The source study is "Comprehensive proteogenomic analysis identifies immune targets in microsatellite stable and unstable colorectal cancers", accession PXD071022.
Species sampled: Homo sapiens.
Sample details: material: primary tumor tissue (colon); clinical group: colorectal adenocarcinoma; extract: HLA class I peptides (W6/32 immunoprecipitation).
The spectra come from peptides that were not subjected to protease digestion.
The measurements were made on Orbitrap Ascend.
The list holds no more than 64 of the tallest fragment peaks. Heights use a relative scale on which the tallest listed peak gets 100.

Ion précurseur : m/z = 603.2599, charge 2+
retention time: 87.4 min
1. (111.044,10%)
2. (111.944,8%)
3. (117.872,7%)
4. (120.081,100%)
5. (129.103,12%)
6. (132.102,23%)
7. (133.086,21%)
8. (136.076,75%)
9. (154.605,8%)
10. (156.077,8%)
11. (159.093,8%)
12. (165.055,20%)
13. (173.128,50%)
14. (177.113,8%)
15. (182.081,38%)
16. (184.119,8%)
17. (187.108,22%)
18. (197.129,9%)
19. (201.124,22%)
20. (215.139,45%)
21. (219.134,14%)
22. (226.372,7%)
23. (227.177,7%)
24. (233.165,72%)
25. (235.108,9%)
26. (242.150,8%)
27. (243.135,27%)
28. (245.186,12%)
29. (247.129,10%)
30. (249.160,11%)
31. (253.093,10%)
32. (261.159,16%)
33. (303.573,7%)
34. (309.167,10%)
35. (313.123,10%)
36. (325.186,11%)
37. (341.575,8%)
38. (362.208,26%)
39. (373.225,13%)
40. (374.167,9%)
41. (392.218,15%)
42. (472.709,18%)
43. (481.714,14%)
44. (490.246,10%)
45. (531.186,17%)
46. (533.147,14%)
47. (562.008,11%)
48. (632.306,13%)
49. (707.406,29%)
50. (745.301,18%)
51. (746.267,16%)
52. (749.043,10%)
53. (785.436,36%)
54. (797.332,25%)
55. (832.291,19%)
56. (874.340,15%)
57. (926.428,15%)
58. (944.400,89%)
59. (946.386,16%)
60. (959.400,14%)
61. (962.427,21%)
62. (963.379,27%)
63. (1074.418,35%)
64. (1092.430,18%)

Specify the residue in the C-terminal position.
Leucine or isoleucine, symbol L/I.

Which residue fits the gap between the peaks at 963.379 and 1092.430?
A gap of 129.051 fits glutamate (E), residue mass 129.043.

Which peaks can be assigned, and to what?
132.102 y(1) +L; 247.129 y(2) +D; 963.379 y(7); 1092.430 y(8) +E; 243.135 b(2) +LE; 959.400 b(7); 1074.418 b(8) +D; 215.139 a(2); 531.186 DHDY internal; 136.076 imm Y; 159.093 imm W

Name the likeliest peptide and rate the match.
  LEWDHDYDL (prob. 0.95)

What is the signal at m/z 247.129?
Ion: y(2). m/z: 247.129. Corresponds to the last 2 residues (DL), charge 1+.